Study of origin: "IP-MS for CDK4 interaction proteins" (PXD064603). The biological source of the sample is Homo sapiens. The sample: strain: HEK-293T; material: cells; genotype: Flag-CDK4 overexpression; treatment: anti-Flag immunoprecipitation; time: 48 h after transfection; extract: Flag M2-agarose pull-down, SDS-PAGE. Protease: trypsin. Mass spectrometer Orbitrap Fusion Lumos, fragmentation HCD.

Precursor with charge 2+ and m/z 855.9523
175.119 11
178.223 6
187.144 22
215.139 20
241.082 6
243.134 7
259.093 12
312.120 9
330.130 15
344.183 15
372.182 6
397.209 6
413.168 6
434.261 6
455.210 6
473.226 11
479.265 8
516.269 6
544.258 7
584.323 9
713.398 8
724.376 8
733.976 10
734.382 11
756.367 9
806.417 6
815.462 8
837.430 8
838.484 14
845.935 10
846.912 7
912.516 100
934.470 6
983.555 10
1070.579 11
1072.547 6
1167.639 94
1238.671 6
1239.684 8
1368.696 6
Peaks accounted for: 187.144: a2 | 215.139: b2 | 241.082: int EE-H2O | 243.134: int LE | 259.093: int EE | 312.120: int EEA-H2O | 330.130: int EEA | 344.183: b3 | 434.261: y4 | 455.210: b4-H2O | 473.226: b4 | 479.265: int PPQGV | 516.269: a5 | 544.258: b5 | 584.323: y12++ | 815.462: y8 | 912.516: y9 | 983.555: y10 | 1070.579: y11 | 1167.639: y12 | 1238.671: y13 | 1239.684: y13 isotope
Best candidate: TLEEAPSAPPQGVTVSK (0.99)
Modified residues: none
Elemental formula: C74H123N19O27
Calculated mass: 1709.8836 Da
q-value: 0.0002
Protein: Roundabout homolog 1 (ROBO1, Q9Y6N7)
Position in protein: 770-786
Taxon: Homo sapiens
Observed mass: 1709.890 Da